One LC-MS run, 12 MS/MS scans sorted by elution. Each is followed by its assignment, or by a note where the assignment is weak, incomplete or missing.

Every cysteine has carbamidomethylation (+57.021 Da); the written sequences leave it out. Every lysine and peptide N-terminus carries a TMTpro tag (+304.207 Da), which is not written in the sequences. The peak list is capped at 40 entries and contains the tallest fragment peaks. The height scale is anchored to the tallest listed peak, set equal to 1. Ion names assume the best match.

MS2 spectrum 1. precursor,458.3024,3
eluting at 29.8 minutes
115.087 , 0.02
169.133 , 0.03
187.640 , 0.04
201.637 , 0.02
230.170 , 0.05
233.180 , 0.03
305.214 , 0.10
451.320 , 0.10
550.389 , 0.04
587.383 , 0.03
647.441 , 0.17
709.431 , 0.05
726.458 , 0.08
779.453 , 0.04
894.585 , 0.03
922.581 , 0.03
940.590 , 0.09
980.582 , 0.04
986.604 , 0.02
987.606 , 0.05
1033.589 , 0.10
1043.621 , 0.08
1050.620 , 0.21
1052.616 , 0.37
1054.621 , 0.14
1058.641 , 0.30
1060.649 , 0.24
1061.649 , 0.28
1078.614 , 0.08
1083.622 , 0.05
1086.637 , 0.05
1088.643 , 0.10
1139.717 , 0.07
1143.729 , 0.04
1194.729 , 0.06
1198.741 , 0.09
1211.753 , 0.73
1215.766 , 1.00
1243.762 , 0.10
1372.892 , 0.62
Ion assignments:
451.320,y1 +K
550.389,y2 +V
647.441,y3 +P
726.458,b4
922.581,b6 +PV
709.431,b4-NH3
894.585,a6
1372.892,precursor
305.214,whole tag
Likeliest peptide: PPARPVK - about even, 60%
Precursor neutral mass: 1371.885 Da

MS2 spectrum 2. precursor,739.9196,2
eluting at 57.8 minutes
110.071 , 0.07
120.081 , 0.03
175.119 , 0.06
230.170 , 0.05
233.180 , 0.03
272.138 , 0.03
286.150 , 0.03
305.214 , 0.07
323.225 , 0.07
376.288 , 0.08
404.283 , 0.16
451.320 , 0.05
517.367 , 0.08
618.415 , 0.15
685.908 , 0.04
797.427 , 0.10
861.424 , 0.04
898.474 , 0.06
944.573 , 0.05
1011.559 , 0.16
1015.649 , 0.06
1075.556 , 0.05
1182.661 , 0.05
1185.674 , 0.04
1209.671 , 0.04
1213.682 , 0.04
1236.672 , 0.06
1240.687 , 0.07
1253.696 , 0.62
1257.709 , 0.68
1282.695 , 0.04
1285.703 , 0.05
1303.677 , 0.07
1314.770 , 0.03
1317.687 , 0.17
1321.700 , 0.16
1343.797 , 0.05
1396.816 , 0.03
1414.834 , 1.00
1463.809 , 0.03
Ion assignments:
175.119,y1 +R
861.424,y7
1075.556,y9 +LT
404.283,b1 +V
517.367,b2 +L
618.415,b3 +T
944.573,b6 +PTQ
272.138,y2-NH3
797.427,y7-CH4SO
898.474,y8-CH4SO
1011.559,y9-CH4SO
376.288,a1
305.214,whole tag
Likeliest peptide: VLTPTQVM[Oxidation]NR - more likely than not, 80%
Precursor neutral mass: 1477.825 Da

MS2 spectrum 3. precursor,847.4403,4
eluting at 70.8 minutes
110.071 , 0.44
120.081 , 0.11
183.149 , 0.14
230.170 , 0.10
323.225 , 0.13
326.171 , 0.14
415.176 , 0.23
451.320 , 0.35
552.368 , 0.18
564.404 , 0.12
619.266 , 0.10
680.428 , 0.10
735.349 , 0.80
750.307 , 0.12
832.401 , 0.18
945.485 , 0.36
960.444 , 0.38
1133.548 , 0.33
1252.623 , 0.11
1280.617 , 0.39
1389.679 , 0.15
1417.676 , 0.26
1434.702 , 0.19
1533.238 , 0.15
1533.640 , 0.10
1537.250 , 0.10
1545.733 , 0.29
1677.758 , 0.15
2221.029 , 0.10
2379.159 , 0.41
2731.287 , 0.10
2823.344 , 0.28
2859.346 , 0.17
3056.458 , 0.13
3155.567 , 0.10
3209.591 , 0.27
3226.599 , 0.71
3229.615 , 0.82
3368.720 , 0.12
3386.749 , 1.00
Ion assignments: nothing assigned
Likeliest peptide: none found
Precursor neutral mass: 3385.732 Da

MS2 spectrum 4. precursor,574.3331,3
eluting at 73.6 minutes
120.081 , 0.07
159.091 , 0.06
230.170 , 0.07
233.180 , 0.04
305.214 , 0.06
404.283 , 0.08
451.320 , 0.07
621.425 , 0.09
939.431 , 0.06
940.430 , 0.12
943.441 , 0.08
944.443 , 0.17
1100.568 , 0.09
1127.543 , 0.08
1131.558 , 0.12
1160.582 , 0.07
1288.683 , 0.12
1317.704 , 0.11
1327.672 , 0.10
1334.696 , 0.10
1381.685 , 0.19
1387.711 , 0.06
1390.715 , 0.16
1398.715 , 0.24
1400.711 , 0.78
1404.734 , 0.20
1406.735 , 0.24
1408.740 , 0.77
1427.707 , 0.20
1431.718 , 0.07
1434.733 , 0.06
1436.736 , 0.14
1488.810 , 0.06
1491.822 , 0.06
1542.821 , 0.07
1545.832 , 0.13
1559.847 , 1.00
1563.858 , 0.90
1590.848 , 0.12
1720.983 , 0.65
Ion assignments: nothing assigned
Likeliest peptide: none found
Precursor neutral mass: 1719.977 Da

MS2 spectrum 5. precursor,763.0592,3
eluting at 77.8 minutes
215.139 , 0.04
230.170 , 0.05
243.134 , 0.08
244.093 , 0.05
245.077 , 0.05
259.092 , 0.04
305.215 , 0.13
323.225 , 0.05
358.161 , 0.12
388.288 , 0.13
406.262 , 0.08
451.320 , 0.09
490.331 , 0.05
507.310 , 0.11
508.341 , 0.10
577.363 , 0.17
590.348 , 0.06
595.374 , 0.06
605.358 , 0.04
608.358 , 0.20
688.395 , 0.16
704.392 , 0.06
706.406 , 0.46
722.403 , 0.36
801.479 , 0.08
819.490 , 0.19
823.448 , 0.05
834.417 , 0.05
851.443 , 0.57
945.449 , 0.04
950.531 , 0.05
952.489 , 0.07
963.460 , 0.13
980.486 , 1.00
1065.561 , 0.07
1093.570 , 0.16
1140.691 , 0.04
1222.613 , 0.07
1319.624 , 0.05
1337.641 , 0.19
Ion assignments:
451.320,y1 +K
508.341,y2 +G
577.363,y3 +S[Dehydrated]
706.406,y4 +E
819.490,y5 +L
950.531,y6 +M
1065.561,y7 +D
406.262,b1 +T
507.310,b2 +T
608.358,b3 +T
722.403,b4 +N
851.443,b5 +E
980.486,b6 +E
1093.570,b7 +L
1222.613,b8 +E
1337.641,b9 +D
490.331,y2-H2O
688.395,y4-H2O
801.479,y5-H2O
590.348,b3-H2O
704.392,b4-H2O
834.417,b5-NH3
963.460,b6-NH3
1319.624,b9-H2O
823.448,a5
952.489,a6
215.139,EL-CO internal
243.134,EL internal
244.093,NE internal
245.077,ED internal
259.092,EE internal
358.161,LED internal
305.215,whole tag
Likeliest peptide: TTTNEELEDMLES[Dehydrated]GK - about even, 50%; TTTNEELEDMLE[Dehydrated]SGK - about even, 40%
Too few site-determining ions to place the modification firmly.
Precursor neutral mass: 2286.156 Da

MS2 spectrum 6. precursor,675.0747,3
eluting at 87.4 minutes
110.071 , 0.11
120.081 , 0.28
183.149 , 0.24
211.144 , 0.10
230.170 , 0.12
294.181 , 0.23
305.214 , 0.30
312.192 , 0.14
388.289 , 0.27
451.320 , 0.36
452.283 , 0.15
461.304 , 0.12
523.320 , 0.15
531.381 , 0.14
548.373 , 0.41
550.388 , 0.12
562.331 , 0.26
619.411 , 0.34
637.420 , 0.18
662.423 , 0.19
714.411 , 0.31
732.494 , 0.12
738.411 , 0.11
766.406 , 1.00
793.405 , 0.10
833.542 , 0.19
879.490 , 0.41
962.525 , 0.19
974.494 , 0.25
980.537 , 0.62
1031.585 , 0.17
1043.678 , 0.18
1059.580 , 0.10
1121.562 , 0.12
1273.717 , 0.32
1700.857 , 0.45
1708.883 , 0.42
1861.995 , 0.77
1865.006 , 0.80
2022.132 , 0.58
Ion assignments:
451.320,y1 +K
550.388,y2 +V
619.411,y3 +S[Dehydrated]
732.494,y4 +I
833.542,y5 +T
1043.678,y7 +PI
452.283,b1 +F
523.320,b2 +A
766.406,b4 +NE
879.490,b5 +I
980.537,b6 +T
962.525,b6-H2O
1059.580,b7-H2O
1273.717,b9-H2O
738.411,a4
294.181,ITP-H2O internal
312.192,ITP internal
120.081,imm. F
305.214,whole tag
Likeliest peptide: FANEITPITIS[Dehydrated]VK - more likely than not, 65%; FANEITPIT[Dehydrated]ISVK - less likely, 15%
Too few site-determining ions to place the modification firmly.
Precursor neutral mass: 2022.202 Da

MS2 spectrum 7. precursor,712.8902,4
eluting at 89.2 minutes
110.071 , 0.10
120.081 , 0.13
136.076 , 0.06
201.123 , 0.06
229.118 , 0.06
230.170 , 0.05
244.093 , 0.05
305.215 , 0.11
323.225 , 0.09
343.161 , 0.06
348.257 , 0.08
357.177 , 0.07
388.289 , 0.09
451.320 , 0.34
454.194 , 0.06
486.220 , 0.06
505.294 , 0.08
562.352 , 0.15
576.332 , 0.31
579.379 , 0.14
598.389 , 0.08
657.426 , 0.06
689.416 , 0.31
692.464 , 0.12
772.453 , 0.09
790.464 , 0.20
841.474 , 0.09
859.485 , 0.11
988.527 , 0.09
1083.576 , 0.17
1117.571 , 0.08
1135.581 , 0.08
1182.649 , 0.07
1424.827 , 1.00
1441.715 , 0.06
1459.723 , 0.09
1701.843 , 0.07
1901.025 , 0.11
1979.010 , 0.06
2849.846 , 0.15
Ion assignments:
451.320,y1 +K
579.379,y2 +Q
692.464,y3 +L
505.294,b2 +EA
576.332,b3 +A
689.416,b4 +L
790.464,b5 +T
859.485,b6 +S[Dehydrated]
988.527,b7 +E
1117.571,b8 +E
1459.723,b12
1701.843,b14 +LE
562.352,y2-NH3
772.453,b5-H2O
841.474,b6-H2O
1441.715,b12-H2O
201.123,EV-CO internal
229.118,EV internal
244.093,GAD internal
343.161,VGAD internal
357.177,EQV internal
486.220,DLEQ internal
305.215,whole tag
Likeliest peptide: EAALTS[Dehydrated]EEVGADLEQVEVLQK - more likely than not, 65%; EAALTSEEVGAD[Dehydrated]LEQVEVLQK - less likely, 15%
Too few site-determining ions to place the modification firmly.
Precursor neutral mass: 2847.532 Da

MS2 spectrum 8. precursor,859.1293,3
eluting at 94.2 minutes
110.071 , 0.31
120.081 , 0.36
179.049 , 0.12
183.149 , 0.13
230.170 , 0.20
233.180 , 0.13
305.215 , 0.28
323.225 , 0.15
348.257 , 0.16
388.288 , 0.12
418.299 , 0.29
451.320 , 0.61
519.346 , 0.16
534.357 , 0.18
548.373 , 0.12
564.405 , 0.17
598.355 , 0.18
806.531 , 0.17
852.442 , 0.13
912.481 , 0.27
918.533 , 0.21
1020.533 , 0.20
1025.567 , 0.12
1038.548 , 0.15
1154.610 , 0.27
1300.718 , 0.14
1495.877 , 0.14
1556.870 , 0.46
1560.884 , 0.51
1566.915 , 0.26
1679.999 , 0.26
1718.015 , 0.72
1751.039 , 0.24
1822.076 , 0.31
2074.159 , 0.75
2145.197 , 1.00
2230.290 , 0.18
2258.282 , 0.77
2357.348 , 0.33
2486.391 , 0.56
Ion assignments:
451.320,y1 +K
918.533,y5
519.346,b2 +TI
852.442,b4 +DW[Dioxidation]
1038.548,b6 +VS
1020.533,b6-H2O
120.081,imm. F
305.215,whole tag
Likeliest peptide: TIDW[Dioxidation]VSFVEIMPQNQK - about even, 40%
Precursor neutral mass: 2574.366 Da

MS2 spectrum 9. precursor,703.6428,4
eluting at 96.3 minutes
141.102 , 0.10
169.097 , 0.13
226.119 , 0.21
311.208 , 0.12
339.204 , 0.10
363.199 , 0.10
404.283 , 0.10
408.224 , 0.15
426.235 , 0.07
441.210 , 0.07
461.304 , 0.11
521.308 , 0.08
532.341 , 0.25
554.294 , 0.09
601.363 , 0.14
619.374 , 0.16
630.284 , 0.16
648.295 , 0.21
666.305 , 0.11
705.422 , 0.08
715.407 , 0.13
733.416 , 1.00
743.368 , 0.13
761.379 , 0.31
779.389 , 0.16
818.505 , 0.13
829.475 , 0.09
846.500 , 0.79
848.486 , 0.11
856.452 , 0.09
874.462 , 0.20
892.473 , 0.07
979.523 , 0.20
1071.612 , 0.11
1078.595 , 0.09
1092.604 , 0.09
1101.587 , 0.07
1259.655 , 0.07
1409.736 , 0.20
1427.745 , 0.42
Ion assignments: nothing assigned
Likeliest peptide: no peptide assigned
Precursor neutral mass: 2810.542 Da

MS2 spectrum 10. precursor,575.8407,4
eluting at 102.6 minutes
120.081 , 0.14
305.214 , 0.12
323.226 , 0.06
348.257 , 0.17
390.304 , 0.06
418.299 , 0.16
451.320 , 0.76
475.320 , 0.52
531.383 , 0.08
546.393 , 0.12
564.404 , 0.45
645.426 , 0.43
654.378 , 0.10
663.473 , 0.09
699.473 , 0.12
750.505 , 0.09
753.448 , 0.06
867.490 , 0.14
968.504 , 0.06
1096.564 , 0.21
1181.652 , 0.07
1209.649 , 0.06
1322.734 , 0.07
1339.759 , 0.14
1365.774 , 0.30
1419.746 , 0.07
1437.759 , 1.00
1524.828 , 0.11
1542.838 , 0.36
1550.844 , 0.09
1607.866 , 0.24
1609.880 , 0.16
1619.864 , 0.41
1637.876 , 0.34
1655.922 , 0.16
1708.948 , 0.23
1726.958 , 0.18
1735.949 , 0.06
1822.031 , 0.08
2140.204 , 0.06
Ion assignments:
451.320,y1 +K
564.404,y2 +I
663.473,y3 +V
750.505,y4 +S
1542.838,y11
1655.922,y12 +I
1726.958,y13 +A
418.299,b1 +I
475.320,b2 +G
645.426,b4 +VA
968.504,b7 +IGD[Cation:Ca]
1096.564,b8 +Q
1209.649,b9 +I
1322.734,b10 +L
1437.759,b11 +D
1550.844,b12 +L
1637.876,b13 +S
1524.828,y11-H2O
1708.948,y13-H2O
1419.746,b11-H2O
1619.864,b13-H2O
390.304,a1
546.393,a3
1181.652,a9
1609.880,a13
305.214,whole tag
Likeliest peptide: IGVAIGDQILDLSVIK with a calcium ion in place of two protons (+37.947 Da); the site is not settled - highly likely, 90%
Precursor neutral mass: 2299.334 Da

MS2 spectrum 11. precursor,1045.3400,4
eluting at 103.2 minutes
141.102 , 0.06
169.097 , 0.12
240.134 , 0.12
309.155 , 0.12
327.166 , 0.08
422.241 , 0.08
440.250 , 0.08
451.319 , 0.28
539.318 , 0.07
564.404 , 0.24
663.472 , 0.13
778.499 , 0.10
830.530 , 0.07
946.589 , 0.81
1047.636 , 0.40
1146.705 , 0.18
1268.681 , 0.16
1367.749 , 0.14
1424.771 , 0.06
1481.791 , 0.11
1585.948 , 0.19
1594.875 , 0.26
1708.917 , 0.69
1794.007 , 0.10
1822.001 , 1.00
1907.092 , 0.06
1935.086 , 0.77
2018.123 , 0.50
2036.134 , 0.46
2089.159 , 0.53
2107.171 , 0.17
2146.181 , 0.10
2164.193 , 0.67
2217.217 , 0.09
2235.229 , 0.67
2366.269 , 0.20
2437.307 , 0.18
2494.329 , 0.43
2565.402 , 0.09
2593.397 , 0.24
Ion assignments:
451.319,y1 +K
564.404,y2 +I
663.472,y3 +V
778.499,y4 +D
946.589,y6 +PA
1047.636,y7 +T
1146.705,y8 +V
1585.948,y13
830.530,b5
1268.681,b9
1367.749,b10 +V
1424.771,b11 +G
1481.791,b12 +G
1594.875,b13 +I
1708.917,b14 +N
1822.001,b15 +L
1935.086,b16 +L
2036.134,b17 +T
2107.171,b18 +A
2164.193,b19 +G
2235.229,b20 +A
2366.269,b21 +M
2437.307,b22 +A
2494.329,b23 +G
2593.397,b24 +V
2018.123,b17-H2O
2089.159,b18-H2O
2146.181,b19-H2O
2217.217,b20-H2O
1794.007,a15
1907.092,a16
2565.402,a24
141.102,PA-CO internal
169.097,PA internal
240.134,PAA internal
327.166,PAAS internal
440.250,PAASL internal
539.318,PAASLV internal
Likeliest peptide: LLLADEN[Deamidated]GHVGGINLLTAGAMAGVPAASLVTPADVIK - highly likely, 95%
Monoisotopic mass: 4177.3318 Da | Bond coverage: 24 of 36 | Precursor neutral mass: 4177.331 Da

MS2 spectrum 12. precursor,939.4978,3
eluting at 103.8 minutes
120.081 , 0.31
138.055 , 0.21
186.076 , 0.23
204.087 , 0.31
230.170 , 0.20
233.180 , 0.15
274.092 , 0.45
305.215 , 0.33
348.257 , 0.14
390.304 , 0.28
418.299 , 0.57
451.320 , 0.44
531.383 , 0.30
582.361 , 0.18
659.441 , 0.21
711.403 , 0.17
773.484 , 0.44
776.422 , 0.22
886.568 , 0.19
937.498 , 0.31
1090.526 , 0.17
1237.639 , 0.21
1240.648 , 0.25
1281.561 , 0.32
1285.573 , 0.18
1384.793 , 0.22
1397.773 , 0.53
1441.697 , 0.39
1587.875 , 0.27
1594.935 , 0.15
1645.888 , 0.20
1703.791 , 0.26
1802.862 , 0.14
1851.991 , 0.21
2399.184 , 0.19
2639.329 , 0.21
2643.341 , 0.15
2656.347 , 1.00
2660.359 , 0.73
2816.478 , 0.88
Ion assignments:
451.320,y1 +K
582.361,y2 +M
711.403,y3 +E
937.498,y5 +PE
1703.791,y11
1802.862,y12 +V
2399.184,y17
418.299,b1 +I
531.383,b2 +L
659.441,b3 +Q
773.484,b4 +N
886.568,b5 +I
1397.773,b9
1645.888,b11 +FT
390.304,a1
2816.478,precursor
120.081,imm. F
305.215,whole tag
Likeliest peptide: ILQNIQVFDFTFSPEEMK, carrying a sodium ion in place of a proton (+21.982 Da) at an undetermined site - highly likely, 90%
Precursor neutral mass: 2815.472 Da

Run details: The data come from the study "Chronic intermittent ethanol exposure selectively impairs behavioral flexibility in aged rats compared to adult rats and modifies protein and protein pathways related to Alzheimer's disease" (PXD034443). Taxonomy: Rattus norvegicus. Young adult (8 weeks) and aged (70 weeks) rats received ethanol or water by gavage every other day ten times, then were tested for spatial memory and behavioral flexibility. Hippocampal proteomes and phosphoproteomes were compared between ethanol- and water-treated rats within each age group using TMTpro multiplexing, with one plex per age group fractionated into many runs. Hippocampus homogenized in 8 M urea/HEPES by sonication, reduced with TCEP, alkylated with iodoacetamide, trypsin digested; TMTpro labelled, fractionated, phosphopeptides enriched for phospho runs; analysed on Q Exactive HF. Sample conditions: material: hippocampus; time: aged (70 weeks old at start); tmt mix: ethanol gavage and water gavage rats; fraction: 13. Peptides were produced with trypsin as the protease. The measurements were made on Q Exactive HF.